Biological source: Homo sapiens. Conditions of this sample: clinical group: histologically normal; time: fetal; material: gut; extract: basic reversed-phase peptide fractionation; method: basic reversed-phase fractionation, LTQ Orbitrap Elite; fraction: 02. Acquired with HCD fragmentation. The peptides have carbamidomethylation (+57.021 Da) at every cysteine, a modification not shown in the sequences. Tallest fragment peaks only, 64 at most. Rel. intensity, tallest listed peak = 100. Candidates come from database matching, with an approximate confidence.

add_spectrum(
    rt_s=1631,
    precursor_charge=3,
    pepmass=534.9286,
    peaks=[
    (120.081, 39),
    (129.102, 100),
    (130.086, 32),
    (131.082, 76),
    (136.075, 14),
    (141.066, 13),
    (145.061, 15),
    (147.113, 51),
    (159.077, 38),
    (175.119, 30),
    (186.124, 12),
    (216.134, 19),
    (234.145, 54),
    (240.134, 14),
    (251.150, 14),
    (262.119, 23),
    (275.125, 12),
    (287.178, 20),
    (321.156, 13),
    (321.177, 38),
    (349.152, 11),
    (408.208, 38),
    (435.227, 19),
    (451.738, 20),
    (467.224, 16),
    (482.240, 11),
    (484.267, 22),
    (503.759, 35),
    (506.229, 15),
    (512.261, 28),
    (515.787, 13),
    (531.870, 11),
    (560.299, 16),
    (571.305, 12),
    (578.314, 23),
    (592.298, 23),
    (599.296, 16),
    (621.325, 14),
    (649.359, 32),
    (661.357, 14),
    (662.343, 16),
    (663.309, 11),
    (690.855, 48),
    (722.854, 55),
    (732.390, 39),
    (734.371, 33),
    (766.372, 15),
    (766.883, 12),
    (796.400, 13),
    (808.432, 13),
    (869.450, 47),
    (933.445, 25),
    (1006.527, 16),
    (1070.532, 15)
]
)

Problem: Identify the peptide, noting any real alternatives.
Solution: ASGGFLHHM[Oxidation]AGLSSSK
ID confidence: very strong
Close rivals: none found

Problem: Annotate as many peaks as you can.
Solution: {"129.102": "y1-18", "131.082": "a2", "722.854": "y14^2", "234.145": "y2", "147.113": "y1", "690.855": "y14-64^2", "869.450": "y9-64", "120.081": "imm(F)", "732.390": "y8-64", "408.208": "y4", "159.077": "b2", "321.177": "y3", "734.371": "y15-64^2", "649.359": "y7", "130.086": "y1-17", "933.445": "y9", "578.314": "y6", "262.119": "GGF internal", "592.298": "y11^2", "216.134": "y2-18", "435.227": "y9-64^2", "560.299": "y6-18", "467.224": "y9^2", "766.372": "y15^2", "145.061": "SG internal", "251.150": "LH internal", "141.066": "b2-18", "275.125": "HH internal", "482.240": "y14^3", "349.152": "SGGF internal"}